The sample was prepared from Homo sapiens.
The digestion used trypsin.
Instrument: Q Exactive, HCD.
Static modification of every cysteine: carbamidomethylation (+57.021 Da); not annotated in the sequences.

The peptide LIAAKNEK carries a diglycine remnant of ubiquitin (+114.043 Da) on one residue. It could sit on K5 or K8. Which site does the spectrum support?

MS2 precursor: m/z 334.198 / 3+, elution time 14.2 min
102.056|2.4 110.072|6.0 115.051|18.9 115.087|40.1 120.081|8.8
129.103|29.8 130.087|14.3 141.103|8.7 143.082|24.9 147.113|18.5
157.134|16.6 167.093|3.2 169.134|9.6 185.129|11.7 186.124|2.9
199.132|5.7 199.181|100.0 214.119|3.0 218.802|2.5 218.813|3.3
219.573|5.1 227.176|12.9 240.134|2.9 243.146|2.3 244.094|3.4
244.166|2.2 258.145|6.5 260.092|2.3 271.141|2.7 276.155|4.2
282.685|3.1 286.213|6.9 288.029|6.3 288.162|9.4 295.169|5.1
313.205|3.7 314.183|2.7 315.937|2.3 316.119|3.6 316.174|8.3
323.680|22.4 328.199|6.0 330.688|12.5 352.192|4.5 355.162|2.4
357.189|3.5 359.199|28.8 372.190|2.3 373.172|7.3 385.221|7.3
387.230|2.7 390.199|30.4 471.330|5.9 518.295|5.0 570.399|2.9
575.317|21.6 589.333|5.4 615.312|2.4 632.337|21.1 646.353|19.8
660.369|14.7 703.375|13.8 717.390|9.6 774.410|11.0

Position of the modification: K5. Written out: LIAAK[+114.0429]NEK. Agreement with y1 at 147.113 and y2 at 276.155 is found for K5 but not for K8.

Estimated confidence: almost certain
Assignments: y1 at 147.113, y2 at 276.155, y3 at 390.199, y4 at 632.337, y5 at 703.375, y5^2 at 352.192, y6 at 774.410, b2 at 227.176, y1-H2O at 129.103, y1-NH3 at 130.087, y2-H2O at 258.145, y3-H2O at 372.190, y3-NH3 at 373.172, y4-NH3 at 615.312, a2 at 199.181, int(AAK[+114.0429]) at 385.221, immonium E at 102.056